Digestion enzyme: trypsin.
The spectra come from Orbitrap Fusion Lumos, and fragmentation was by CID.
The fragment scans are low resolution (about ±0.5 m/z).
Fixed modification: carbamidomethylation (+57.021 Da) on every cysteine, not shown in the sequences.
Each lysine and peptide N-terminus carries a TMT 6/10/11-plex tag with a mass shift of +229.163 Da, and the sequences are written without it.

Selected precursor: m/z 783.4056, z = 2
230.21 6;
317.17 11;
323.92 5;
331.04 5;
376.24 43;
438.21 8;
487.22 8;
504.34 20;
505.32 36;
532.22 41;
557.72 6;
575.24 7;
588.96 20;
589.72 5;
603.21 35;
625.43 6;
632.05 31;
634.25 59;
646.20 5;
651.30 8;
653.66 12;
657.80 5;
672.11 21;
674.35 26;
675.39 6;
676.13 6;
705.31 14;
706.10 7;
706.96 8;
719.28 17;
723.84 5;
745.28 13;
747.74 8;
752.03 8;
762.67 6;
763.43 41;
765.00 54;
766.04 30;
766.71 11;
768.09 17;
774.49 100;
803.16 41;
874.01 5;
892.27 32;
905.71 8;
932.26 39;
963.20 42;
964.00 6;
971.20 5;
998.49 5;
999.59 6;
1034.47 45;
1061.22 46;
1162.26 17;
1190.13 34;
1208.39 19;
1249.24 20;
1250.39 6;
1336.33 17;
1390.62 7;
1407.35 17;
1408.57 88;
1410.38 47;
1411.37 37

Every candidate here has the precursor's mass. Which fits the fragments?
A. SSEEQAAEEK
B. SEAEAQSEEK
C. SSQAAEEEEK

SSQAAEEEEK, option C.

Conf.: confident
Labelled peaks: {"b1": 317.17, "y1": 376.24, "y2-H2O": 487.22, "a3": 504.34, "y2": 505.32, "b3": 532.22, "a4": 575.24, "b4": 603.21, "y9 2+": 625.43, "y3": 634.25, "a5": 646.20, "b5": 674.35, "b5 isotope": 675.39, "y4-H2O": 745.28, "y4": 763.43, "parent-H2O 2+": 774.49, "b6": 803.16, "y5": 892.27, "b7": 932.26, "y6": 963.20, "y6 isotope": 964.00, "y7": 1034.47, "b8": 1061.22, "y8": 1162.26, "y9": 1249.24, "y9 isotope": 1250.39}